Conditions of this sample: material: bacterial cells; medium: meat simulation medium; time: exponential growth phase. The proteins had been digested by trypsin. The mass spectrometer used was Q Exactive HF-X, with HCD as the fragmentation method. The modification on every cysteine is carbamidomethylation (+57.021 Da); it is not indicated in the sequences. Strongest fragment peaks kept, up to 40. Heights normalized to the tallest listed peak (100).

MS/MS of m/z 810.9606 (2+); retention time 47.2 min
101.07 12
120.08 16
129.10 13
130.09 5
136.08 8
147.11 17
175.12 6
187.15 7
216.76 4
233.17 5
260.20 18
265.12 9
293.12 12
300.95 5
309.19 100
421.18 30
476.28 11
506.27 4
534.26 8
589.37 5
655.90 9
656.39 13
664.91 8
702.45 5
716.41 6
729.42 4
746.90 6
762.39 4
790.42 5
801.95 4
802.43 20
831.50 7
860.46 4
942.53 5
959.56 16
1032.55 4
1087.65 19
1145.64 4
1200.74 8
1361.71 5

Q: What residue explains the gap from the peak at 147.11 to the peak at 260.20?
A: Gap of 113.09 observed, consistent with residue mass 113.08 for leucine or isoleucine (L/I).

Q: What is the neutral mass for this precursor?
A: It is 1619.907 Da, since (m/z − 1.00728) × 2 gives that value.

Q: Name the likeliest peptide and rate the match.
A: YEQIKQELLSEIK
Estimated probability: 99%

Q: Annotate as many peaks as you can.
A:
mz,ion
101.07,imm Q
129.10,y1-H2O
130.09,y1-NH3
136.08,imm Y
147.11,y1
260.20,y2
265.12,a2
293.12,b2
421.18,b3
476.28,y4
506.27,a4
534.26,b4
589.37,y5
655.90,y11-H2O 2+
656.39,y11-NH3 2+
664.91,y11 2+
702.45,y6
729.42,y12 2+
790.42,b6
801.95,prec-H2O 2+
831.50,y7
942.53,y8-NH3
959.56,y8
1032.55,b8
1087.65,y9
1145.64,b9
1200.74,y10
1361.71,b11

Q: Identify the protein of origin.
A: GntR family transcriptional regulator (CKN69_06450, A0A2R8A3E7, Carnobacterium divergens), residues 5 to 17.

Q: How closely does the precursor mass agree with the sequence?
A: The mass error is +18.3 ppm, as the calculated m/z is 810.9458.

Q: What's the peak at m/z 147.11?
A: m/z 147.11 represents y1, namely the last residue (K), charge 1+.

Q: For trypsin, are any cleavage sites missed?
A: Number missed: 1, directly after K5.